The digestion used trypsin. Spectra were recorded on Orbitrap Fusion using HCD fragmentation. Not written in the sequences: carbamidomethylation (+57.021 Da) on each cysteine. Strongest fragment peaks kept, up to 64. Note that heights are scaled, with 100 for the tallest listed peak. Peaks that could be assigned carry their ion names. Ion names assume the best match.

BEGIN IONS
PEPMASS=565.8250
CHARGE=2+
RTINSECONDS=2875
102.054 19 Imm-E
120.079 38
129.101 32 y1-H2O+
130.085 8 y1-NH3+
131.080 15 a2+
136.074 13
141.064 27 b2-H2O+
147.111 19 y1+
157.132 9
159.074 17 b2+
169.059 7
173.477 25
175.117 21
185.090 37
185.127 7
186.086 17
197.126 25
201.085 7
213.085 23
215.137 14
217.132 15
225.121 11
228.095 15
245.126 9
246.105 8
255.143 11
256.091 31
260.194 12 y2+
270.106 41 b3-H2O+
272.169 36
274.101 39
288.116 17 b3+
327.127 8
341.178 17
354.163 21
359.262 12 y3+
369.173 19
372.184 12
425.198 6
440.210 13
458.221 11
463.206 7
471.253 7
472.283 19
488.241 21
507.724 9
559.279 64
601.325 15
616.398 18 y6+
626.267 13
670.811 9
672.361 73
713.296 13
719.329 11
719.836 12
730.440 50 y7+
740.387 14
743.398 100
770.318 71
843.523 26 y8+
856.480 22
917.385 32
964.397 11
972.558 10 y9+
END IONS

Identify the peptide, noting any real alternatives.
GTEINSAVVIK
Estimated probability: 99%
Looks chimeric with: DGTIAIASEPR (2+), giving y1+ 175.12, y2+ 272.17, b3+ 274.10, b5+ 458.22, y4+ 488.24, y5+ 559.28, y6+ 672.36, y7+ 743.40, y8+ 856.48